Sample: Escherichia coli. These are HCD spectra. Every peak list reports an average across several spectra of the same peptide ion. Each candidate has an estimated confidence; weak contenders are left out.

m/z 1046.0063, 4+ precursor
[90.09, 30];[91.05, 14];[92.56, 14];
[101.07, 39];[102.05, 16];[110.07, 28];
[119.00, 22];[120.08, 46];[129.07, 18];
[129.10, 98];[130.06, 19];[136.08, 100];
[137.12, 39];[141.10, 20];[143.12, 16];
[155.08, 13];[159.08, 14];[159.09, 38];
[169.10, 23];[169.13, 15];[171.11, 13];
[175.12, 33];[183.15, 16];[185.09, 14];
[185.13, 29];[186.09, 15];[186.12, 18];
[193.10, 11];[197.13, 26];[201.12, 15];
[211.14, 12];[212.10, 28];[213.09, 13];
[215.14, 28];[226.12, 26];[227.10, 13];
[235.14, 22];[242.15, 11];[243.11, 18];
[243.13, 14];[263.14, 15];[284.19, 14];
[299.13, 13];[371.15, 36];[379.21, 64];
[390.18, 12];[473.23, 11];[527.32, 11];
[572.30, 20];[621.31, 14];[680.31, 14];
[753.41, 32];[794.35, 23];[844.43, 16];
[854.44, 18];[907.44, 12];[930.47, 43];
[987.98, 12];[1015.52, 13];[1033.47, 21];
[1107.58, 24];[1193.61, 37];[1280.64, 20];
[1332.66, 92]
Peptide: ASGKEVKEWLECSAGQFN[+0.9840]QIDPNSTKPQSLINWDGFR, 90%
Modified residues: deamidation on N18; Formula: C184H278N50O60S; Calculated monoisotopic mass: 4179.9960 Da; Matched intensity: 32%; Cleavages seen: 12 of 36; Protein match: 2',3'-cyclic-nucleotide 2'-phosphodiesterase/3'-nucleotidase (cpdB, P08331); Taxon: Escherichia coli
Peak assignments: y11 (1332.66) | y3 (379.21) | immonium F (120.08) | y16^2+ (930.47) | immonium Q (101.07) | immonium W (159.09) | y1 (175.12) | y6 (794.35) | b6 (572.30) | immonium E (102.05) | y5 (680.31) | b2 (159.08) | b9 (1015.52) | internal-PNS (299.13) | y7 (907.44) | y17^2+ (987.98) | b5 (473.23)